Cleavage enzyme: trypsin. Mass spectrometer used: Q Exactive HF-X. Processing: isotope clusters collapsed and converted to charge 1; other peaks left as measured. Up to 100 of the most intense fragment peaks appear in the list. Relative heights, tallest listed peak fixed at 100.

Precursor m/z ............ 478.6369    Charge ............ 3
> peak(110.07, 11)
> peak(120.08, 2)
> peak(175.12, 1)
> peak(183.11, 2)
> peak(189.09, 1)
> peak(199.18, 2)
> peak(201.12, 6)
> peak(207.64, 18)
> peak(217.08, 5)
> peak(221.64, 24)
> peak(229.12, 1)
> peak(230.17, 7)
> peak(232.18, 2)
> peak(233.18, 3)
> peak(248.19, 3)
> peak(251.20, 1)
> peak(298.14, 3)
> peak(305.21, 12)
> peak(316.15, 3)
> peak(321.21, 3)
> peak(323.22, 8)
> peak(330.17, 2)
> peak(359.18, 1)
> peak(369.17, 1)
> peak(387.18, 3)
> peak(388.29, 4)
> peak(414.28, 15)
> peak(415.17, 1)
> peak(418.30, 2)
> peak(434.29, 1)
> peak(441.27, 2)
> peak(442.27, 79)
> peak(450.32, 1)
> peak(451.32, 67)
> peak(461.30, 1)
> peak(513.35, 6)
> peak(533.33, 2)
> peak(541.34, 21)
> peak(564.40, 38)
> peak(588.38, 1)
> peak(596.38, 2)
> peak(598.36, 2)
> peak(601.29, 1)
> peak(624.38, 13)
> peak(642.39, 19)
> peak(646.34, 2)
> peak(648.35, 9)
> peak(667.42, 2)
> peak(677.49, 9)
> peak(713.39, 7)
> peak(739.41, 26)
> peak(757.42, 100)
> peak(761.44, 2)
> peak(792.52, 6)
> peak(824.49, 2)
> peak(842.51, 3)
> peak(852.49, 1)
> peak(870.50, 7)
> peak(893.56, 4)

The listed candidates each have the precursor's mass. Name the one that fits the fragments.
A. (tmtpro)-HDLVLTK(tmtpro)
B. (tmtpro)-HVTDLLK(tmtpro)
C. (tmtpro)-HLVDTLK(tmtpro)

Choose B, (tmtpro)-HVTDLLK(tmtpro). Matching b and y ions: 3 for A, 11 for B and 5 for C.

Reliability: 99%
Assignments:
Imm-H: 110.07
int VT-H2O: 183.11
int TD-CO: 189.09
int VT: 201.12
int TD: 217.08
b1 2+: 221.64
int DL: 229.12
int VTD-H2O: 298.14
cleaved tag: 305.21
int VTD: 316.15
int TDL: 330.17
a1: 414.28
y1-NH3: 434.29
b1: 442.27
y1: 451.32
a2: 513.35
b2: 541.34
y2: 564.40
b3-H2O: 624.38
b3: 642.39
y3: 677.49
b4-H2O: 739.41
b4: 757.42
y4: 792.52
a5: 842.51
b5-H2O: 852.49
b5: 870.50
y5: 893.56